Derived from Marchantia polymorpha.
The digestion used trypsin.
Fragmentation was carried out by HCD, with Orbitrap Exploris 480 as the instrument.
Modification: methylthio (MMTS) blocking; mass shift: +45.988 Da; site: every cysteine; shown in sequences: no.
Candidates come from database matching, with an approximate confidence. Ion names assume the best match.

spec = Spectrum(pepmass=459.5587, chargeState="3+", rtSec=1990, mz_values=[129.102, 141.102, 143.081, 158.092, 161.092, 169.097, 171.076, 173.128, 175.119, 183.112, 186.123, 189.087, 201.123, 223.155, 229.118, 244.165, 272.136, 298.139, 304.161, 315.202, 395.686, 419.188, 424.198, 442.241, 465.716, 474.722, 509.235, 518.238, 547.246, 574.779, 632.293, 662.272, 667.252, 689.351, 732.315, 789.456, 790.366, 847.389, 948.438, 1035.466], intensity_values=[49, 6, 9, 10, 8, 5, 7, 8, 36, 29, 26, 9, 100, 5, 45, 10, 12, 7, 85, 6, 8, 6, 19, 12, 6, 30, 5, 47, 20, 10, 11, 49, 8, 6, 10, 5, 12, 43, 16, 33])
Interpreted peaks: {"175.119": "y_1", "304.161": "y_2", "419.188": "y_3", "547.246": "y_4", "662.272": "y_5", "790.366": "y_6", "395.686": "y_6(2+)", "847.389": "y_7", "424.198": "y_7(2+)", "948.438": "y_8", "474.722": "y_8(2+)", "1035.466": "y_9", "518.238": "y_9(2+)", "574.779": "y_10(2+)", "632.293": "y_11(2+)", "229.118": "b_2", "158.092": "y_1-NH3", "465.716": "y_8-H2O(2+)", "509.235": "y_9-H2O(2+)", "201.123": "a_2", "161.092": "ST-CO internal", "171.076": "ST-H2O internal", "186.123": "GK internal", "189.087": "ST internal"}
Putative IDs:
- LDISTGKDQDER (confidence 99%)
Mods: none
Theoretical neutral mass: 1375.6579 Da
Precursor error: -2.7 ppm
Share of listed intensity explained: 77%
Backbone bonds with an ion: 11 of 11
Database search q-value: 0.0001
Source protein: Uncharacterized protein (AXG93_4888s1070, A0A176VH96)
Residues: 205-216
Taxon: Marchantia polymorpha